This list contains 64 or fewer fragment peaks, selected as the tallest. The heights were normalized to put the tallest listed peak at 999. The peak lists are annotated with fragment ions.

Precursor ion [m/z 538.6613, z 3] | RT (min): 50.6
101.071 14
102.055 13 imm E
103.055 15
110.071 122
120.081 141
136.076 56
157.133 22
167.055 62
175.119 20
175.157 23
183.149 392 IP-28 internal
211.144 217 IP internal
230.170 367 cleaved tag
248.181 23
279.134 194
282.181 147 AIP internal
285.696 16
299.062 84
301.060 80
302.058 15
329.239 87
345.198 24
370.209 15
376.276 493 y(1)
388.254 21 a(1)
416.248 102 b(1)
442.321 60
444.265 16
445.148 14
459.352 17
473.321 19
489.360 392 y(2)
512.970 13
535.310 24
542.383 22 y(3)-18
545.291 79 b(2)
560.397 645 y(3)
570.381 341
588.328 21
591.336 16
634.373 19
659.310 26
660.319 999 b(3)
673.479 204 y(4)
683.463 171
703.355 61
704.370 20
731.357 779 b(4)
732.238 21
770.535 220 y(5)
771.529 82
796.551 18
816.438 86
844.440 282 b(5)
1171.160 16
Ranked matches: {"(+229.16)-WEDAIPLALK(+229.16)": 0.99}
Formula: C71[13C]8H126N14[15N]2O19; Theoretical neutral mass: 1612.9594 Da; Precursor error: +1.6 ppm; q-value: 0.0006; Protein: Leukotriene A-4 hydrolase (LTA4H, P09960); Organism: Homo sapiens; Observed mass: 1612.962 Da

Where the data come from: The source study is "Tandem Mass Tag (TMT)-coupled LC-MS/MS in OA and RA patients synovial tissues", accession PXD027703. Organism(s): Homo sapiens. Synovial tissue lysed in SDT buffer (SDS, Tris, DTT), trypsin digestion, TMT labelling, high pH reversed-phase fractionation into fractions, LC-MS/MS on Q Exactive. Experimental condition: run type: fraction series; material: synovial tissue; mixed groups: rheumatoid arthritis pools and osteoarthritis pools; extract: high pH reversed-phase peptide fraction. Protease used: trypsin. Instrument = Q Exactive; fragmentation = HCD.